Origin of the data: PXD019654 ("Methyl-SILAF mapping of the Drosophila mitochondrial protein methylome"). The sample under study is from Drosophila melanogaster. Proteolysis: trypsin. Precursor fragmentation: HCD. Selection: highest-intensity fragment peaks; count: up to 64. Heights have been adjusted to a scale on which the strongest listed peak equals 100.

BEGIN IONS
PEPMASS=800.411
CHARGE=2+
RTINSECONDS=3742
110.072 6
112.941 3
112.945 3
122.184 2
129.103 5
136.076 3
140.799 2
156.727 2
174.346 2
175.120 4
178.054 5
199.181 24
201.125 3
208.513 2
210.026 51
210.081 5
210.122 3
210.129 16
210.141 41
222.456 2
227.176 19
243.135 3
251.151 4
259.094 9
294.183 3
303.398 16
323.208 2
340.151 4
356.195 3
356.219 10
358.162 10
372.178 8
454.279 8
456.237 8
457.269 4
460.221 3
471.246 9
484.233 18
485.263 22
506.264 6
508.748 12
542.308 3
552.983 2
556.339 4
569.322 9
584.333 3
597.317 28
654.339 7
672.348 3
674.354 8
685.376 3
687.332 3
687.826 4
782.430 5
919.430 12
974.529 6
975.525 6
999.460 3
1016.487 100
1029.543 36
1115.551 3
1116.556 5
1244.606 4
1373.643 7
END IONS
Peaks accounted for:
ion	m/z
y1	175.120
a2	199.181
b2	227.176
int. VPP	294.183
int. PPK	323.208
int. EEV-H2O	340.151
b3	356.219
int. EEV	358.162
int. IEE	372.178
a4	457.269
y7++	460.221
int. IEEV	471.246
b4	485.263
y8++	508.748
a5	556.339
b5	584.333
y11++	687.332
y7	919.430
y8-NH3	999.460
y8	1016.487
y9	1115.551
y10	1244.606
y11	1373.643
Best hit: LIEEVPPKEC[Carbamidomethyl]TER
Certainty: 99%
Alternative assignments: nothing close
Intensity explained: 43% | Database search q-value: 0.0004 | Source protein: NADH dehydrogenase [ubiquinone] iron-sulfur protein 6, mitochondrial (ND-13A, Q9VMU0) | Taxon: Drosophila melanogaster